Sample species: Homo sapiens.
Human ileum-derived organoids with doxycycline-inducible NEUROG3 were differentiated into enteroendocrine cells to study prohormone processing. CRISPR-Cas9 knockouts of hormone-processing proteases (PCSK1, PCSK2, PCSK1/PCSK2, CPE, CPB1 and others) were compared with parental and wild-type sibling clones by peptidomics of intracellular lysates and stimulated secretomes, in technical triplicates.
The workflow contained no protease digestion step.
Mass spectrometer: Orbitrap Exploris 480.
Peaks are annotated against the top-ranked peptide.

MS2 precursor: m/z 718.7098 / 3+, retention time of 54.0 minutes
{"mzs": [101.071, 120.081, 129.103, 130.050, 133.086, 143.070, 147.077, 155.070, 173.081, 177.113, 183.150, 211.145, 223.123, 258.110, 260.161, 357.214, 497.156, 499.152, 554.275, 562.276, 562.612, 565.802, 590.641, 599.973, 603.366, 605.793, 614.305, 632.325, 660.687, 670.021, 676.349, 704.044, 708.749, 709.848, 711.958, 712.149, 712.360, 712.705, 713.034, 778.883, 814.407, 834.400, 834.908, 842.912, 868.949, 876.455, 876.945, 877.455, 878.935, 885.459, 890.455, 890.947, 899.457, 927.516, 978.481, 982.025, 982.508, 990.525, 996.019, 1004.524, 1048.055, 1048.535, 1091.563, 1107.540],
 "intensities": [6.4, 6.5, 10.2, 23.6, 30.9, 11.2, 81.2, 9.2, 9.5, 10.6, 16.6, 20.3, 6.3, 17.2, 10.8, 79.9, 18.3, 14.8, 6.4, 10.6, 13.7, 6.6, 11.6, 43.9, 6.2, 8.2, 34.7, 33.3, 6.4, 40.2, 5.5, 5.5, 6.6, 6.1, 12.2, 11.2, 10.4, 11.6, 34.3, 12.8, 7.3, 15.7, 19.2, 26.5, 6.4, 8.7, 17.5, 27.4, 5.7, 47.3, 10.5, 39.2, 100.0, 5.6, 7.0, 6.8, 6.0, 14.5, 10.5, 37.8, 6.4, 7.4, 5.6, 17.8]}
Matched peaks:
  147.077 y1 +Q
  260.161 y2 +L
  357.214 y3 +P
  927.516 y9
  614.305 b10++
  778.883 b13++ +SLE
  814.407 b14++ +A
  842.912 b15++ +G
  899.457 b16++ +L
  1004.524 b18++ +PL
  130.050 y1-NH3
  868.949 y16-H2O++
  605.793 b10-NH3++
  834.400 b15-NH3++
  890.455 b16-H2O++
  890.947 b16-NH3++
  996.019 b18-NH3++
  712.705 p-H2O+++
  713.034 p-NH3+++
  183.150 internal LP-CO
  211.145 internal LP
  258.110 internal EAG
  101.071 immonium Q
  834.908 b15-NH3++ isotope
Putative peptide: RGWRPSSREDSLEAGLPLQ
Match confidence: 0.90
Other contenders: none found
Formula: C92H148N30O30
Monoisotopic mass: 2153.0978 Da
Precursor error: +4.5 ppm
Intensity explained: 54%
Bonds covered: 7 of 18
Organism: Homo sapiens
Measured neutral mass: 2153.108 Da
Order not fixed by the main ion series: R1-D10, S11-E13